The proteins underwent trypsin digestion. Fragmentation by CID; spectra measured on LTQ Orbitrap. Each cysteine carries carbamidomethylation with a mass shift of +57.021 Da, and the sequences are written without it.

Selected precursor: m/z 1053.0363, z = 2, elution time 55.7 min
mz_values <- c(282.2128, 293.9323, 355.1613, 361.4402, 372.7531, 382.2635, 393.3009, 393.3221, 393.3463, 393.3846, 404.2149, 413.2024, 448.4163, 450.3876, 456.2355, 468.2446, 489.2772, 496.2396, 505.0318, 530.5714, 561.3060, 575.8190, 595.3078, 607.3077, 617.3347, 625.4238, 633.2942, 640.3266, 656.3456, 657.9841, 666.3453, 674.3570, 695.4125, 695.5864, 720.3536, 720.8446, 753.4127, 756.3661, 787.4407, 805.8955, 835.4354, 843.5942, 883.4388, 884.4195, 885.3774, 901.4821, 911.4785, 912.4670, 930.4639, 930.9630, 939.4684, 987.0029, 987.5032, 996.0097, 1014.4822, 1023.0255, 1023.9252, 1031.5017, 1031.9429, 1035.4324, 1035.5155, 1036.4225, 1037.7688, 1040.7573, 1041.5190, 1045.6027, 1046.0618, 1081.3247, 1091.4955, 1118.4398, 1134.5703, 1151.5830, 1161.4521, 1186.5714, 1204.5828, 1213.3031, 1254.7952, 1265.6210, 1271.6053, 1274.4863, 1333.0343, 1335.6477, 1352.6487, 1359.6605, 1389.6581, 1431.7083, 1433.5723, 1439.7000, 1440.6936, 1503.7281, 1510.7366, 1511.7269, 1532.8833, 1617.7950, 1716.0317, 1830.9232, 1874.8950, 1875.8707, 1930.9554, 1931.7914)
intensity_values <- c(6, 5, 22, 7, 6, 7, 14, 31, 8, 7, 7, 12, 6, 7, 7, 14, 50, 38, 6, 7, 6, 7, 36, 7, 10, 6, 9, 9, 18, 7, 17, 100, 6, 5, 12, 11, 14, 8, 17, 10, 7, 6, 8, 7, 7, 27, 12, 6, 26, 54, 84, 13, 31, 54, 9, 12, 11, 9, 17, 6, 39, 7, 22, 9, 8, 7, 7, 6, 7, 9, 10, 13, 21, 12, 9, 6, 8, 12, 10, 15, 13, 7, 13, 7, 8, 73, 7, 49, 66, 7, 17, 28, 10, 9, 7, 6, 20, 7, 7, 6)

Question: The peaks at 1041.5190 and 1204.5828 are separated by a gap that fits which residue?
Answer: It works out to 163.0638, which fits tyrosine (Y) (residue mass 163.0633).

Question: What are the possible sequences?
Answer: (+43.01)-AIPSEVLSNSYNLGQSQVR [0.85]

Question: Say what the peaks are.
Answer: 489.2772: y4, 617.3347: y5, 674.3570: y6, 787.4407: y7, 901.4821: y8, 1151.5830: y10, 1265.6210: y11, 1352.6487: y12, 939.4684: y17++, 996.0097: y18++, 640.3266: b6, 753.4127: b7, 1041.5190: b10, 1204.5828: b11, 1431.7083: b13, 1930.9554: b18, 656.3456: y6-H2O, 930.4639: y17-H2O++, 930.9630: y17-NH3++, 987.0029: y18-H2O++, 987.5032: y18-NH3++, 1186.5714: b11-H2O, 413.2024: int PSEV

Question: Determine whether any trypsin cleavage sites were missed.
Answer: Count: 0.

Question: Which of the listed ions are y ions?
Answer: y4, y5, y6, y7, y8, y10, y11, y12, y17 and y18.